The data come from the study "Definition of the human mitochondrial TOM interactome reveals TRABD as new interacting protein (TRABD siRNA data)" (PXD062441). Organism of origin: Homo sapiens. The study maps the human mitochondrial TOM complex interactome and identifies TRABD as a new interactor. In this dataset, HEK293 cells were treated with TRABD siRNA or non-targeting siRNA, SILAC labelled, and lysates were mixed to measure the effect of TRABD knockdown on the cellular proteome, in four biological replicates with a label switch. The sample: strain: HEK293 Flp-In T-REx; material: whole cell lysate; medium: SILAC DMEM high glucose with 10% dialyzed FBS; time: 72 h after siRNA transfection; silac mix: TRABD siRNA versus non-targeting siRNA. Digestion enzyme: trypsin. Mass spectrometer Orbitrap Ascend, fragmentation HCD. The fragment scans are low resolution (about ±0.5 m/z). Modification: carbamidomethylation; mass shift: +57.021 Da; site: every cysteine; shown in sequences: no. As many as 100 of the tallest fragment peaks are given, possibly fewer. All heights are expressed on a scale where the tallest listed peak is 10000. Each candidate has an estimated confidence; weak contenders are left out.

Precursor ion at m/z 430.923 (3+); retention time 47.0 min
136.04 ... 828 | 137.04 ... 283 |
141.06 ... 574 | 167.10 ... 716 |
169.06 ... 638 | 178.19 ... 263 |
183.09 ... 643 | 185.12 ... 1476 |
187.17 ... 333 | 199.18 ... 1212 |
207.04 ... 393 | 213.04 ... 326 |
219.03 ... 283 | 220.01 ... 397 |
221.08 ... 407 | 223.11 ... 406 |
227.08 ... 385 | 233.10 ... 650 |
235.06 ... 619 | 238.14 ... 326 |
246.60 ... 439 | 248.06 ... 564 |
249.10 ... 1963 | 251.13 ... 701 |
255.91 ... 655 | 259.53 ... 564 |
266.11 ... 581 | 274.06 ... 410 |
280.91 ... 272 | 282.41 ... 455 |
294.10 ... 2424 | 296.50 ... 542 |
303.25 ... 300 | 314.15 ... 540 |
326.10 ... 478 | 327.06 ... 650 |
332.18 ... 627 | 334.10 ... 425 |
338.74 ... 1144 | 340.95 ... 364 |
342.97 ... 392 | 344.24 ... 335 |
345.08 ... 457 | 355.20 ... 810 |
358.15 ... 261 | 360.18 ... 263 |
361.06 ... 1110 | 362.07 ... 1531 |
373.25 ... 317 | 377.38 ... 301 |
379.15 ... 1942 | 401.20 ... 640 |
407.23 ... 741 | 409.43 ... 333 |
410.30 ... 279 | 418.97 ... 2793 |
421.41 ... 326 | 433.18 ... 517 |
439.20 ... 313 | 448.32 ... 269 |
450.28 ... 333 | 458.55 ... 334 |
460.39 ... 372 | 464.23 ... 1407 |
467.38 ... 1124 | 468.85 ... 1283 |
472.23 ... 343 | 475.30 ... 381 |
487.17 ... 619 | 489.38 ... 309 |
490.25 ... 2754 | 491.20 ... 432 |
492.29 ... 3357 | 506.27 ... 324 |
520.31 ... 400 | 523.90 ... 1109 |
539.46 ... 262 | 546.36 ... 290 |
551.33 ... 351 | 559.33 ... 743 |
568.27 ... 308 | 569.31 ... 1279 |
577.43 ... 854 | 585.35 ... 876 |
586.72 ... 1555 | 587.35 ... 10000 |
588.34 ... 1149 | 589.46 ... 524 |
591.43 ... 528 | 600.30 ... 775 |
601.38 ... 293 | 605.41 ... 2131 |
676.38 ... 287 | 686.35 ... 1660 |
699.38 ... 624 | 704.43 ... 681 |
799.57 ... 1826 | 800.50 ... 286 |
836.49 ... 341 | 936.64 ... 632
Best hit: IIQHLVPASFR[Label:13C(6)15N(4)], confident, 99%
Chemical formula: C54[13C]6H97N13[15N]4O14
Calculated monoisotopic mass: 1289.7484 Da
Backbone bonds with an ion: 8 of 10
Protein: Mini-chromosome maintenance complex-binding protein (MCMBP, Q9BTE3)
Location: 409-419
Organism: Homo sapiens
Neutral mass: 1289.747 Da
Residues the ladder does not order: A8-S9
Assigned peaks: 185.12 (y1), 199.18 (a2), 227.08 (b2), 294.10 (y5(2+) or b5-H2O(2+)), 332.18 (y2), 355.20 (b3), 468.85 (y8(2+)), 475.30 (b4-NH3), 490.25 (y4), 491.20 (y4 13C), 492.29 (b4), 523.90 (y9-H2O(2+)), 569.31 (y5-H2O), 587.35 (y5), 588.34 (y5 13C), 605.41 (b5), 686.35 (y6), 704.43 (b6), 799.57 (y7), 800.50 (y7 13C)